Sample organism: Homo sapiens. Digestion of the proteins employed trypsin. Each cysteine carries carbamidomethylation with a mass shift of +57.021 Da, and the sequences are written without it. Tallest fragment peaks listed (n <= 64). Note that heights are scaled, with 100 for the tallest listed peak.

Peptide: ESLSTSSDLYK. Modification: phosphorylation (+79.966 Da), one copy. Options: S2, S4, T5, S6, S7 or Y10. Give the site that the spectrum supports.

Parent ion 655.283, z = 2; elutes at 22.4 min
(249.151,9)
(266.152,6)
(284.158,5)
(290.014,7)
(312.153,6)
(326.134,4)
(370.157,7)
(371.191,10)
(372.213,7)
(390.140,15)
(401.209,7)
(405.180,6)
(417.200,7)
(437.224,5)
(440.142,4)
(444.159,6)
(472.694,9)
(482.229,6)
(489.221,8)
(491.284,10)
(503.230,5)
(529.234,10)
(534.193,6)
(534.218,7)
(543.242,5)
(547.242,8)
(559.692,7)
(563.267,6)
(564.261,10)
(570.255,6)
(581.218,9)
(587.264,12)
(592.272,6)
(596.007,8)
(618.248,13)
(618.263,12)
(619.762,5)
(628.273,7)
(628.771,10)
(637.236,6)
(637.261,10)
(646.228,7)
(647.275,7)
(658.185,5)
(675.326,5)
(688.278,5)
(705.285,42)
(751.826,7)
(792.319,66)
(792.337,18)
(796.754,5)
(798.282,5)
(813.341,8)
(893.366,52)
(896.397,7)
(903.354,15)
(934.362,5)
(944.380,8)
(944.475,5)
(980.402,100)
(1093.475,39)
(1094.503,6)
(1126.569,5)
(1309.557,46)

Putting the modification on Y10 matches y2 at 390.140, y3 at 503.230 and y4 at 618.248; putting it on S7 does not. Ion evidence (y2 at 390.140, y4 at 618.248 and y5 at 705.285) fits Y10, not S6. The site that agrees with y2 at 390.140, y5 at 705.285 and y6 at 792.319 is Y10 and not T5. The site turns out to be Y10: ESLSTSSDLY(+79.97)K.

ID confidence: very strong
Interpreted peaks:
mz,ion
312.153,b3-H2O
390.140,y2
417.200,b4
503.230,y3
547.242,y9++
587.264,b6-H2O
618.248,y4
705.285,y5
792.319,y6
893.366,y7
980.402,y8
1093.475,y9
1309.557,p